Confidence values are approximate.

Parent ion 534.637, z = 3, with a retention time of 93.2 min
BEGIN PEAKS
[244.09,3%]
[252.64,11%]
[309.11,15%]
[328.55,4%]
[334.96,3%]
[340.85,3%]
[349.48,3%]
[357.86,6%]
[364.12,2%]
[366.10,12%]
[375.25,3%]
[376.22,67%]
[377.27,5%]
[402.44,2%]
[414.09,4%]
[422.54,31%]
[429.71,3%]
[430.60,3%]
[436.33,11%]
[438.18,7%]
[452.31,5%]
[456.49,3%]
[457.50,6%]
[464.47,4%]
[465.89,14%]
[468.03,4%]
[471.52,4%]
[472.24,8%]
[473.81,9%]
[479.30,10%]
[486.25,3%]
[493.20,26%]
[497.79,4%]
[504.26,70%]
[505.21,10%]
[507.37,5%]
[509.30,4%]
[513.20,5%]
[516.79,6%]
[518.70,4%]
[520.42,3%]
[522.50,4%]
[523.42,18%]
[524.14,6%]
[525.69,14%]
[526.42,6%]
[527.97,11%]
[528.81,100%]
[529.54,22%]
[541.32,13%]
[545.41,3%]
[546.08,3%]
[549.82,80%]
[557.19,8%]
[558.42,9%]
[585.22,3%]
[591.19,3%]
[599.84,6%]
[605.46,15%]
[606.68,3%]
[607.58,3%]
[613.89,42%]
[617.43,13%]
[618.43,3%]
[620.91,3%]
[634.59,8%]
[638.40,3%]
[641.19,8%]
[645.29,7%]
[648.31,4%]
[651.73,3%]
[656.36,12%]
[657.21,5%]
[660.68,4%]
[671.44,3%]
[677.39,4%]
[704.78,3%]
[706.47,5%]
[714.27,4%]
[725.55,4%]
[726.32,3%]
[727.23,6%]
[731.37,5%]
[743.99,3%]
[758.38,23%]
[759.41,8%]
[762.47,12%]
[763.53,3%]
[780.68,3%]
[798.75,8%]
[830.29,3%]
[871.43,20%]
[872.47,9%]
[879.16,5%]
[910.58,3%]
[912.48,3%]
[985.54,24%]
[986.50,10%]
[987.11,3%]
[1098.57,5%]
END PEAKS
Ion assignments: 252.64 = y2^2 | 376.22 = y1 | 377.27 = y1 iso1 | 422.54 = y5^2 | 436.33 = b7^2 | 479.30 = y6^2 | 493.20 = b8^2 | 504.26 = y2 | 505.21 = y2 iso1 | 528.81 = prec-H2O^3 | 549.82 = b9^2 | 613.89 = b10^2 | 617.43 = y3 | 618.43 = y3 iso1 | 645.29 = b5 | 731.37 = y4 | 758.38 = b6 | 759.41 = b6 iso1 | 871.43 = b7 | 872.47 = b7 iso1 | 985.54 = b8 | 986.50 = b8 iso1 | 1098.57 = b9
Matches:
#1 YHC[+57.0215]ALILNLQK[+229.1629] - 0.99
Modifications: carbamidomethylation on C3 and a TMT 6/10/11-plex tag on K11
Chemical formula: C70[13C]4H121N18[15N]O18S
Calculated mass: 1600.8962 Da
Backbone bonds with an ion: 6 of 10
Taxon: Homo sapiens
Order taken from the database: Y1-L5

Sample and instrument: The sample analysed here came from Homo sapiens. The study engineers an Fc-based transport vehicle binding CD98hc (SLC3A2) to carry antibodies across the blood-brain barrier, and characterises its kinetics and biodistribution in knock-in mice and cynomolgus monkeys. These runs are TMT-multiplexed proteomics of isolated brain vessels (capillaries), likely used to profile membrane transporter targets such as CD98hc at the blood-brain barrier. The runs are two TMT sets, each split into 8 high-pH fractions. The digesting enzyme was trypsin. Data were collected with CID fragmentation on Orbitrap Fusion. MS2 resolution: low (0.5 m/z tolerance).